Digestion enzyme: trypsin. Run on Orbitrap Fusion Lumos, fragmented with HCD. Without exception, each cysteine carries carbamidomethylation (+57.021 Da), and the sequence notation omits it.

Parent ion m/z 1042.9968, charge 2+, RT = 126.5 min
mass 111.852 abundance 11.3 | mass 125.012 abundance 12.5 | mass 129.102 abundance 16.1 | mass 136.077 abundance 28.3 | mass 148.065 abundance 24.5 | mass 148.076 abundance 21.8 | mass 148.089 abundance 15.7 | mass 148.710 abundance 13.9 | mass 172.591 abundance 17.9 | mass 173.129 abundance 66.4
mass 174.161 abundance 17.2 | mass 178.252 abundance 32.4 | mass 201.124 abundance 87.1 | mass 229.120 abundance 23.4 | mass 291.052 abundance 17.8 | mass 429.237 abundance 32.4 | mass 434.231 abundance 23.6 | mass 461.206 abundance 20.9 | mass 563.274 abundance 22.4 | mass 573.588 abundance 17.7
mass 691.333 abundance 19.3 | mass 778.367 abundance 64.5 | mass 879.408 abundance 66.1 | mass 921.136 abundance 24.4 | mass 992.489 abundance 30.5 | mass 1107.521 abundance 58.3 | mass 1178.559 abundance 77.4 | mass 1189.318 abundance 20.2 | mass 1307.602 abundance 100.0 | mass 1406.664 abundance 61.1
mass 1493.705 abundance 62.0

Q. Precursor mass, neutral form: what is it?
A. M = (m/z − 1.00728) × 2 = 2083.979 Da.

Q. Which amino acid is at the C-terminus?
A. That is lysine (K).

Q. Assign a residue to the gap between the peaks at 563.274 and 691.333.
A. The residue matching the gap of 128.059 is glutamine (Q), residue mass 128.059.

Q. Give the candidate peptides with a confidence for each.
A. SILDYSVEADITSQEATDK, probability 0.99

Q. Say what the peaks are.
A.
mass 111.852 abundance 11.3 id none | mass 125.012 abundance 12.5 id none | mass 129.102 abundance 16.1 id y1-H2O | mass 136.077 abundance 28.3 id Y immonium | mass 148.065 abundance 24.5 id none | mass 148.076 abundance 21.8 id none | mass 148.089 abundance 15.7 id none | mass 148.710 abundance 13.9 id none | mass 172.591 abundance 17.9 id none | mass 173.129 abundance 66.4 id a2
mass 174.161 abundance 17.2 id none | mass 178.252 abundance 32.4 id none | mass 201.124 abundance 87.1 id b2 | mass 229.120 abundance 23.4 id int. LD | mass 291.052 abundance 17.8 id none | mass 429.237 abundance 32.4 id b4 | mass 434.231 abundance 23.6 id y4 | mass 461.206 abundance 20.9 id none | mass 563.274 abundance 22.4 id y5 | mass 573.588 abundance 17.7 id none
mass 691.333 abundance 19.3 id y6 | mass 778.367 abundance 64.5 id y7 | mass 879.408 abundance 66.1 id y8 | mass 921.136 abundance 24.4 id none | mass 992.489 abundance 30.5 id y9 | mass 1107.521 abundance 58.3 id y10 | mass 1178.559 abundance 77.4 id y11 | mass 1189.318 abundance 20.2 id none | mass 1307.602 abundance 100.0 id y12 | mass 1406.664 abundance 61.1 id y13
mass 1493.705 abundance 62.0 id y14

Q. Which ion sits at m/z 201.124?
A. Identity of m/z 201.124: b2 - the first 2 residues (SI), charge 1+.

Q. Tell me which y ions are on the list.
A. y4, y5, y6, y7, y8, y9, y10, y11, y12, y13 and y14.

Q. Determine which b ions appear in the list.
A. b2 and b4.

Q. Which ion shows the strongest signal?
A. The peak at m/z 1307.602 is the ion y12, which here means the last 12 residues (EADITSQEATDK), charge 1+.